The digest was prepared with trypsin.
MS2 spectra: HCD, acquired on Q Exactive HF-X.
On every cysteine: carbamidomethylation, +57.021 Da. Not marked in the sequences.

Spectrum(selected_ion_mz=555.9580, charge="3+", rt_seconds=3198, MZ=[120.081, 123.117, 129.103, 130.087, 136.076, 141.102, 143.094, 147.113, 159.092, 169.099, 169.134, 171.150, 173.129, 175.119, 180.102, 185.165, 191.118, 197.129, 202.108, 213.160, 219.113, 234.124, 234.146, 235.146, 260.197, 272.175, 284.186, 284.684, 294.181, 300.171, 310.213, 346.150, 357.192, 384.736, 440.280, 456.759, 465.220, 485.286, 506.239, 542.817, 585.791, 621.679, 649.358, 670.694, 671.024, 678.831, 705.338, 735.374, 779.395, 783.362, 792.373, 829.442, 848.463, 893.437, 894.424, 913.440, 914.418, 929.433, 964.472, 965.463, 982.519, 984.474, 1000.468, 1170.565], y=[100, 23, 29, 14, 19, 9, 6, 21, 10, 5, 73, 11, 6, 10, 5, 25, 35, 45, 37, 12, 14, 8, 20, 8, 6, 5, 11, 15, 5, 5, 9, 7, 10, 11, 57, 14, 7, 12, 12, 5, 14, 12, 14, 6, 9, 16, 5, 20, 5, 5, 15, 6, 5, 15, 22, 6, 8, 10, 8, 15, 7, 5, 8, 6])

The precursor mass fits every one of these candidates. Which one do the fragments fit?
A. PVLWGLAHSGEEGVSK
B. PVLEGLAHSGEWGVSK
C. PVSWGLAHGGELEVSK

It is A, PVLWGLAHSGEEGVSK.

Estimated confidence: 99%
Labelled peaks:
y(1) 147.113
y(2) 234.146
y(7) 705.338
y(8) 792.373
y(9) 929.433
y(9)++ 465.220
y(10) 1000.468
y(12) 1170.565
y(12)++ 585.791
y(13)++ 678.831
y(14)++ 735.374
b(2) 197.129
b(3) 310.213
y(1)-H2O 129.103
y(1)-NH3 130.087
a(2) 169.134
LWG internal 357.192
immonium W 159.092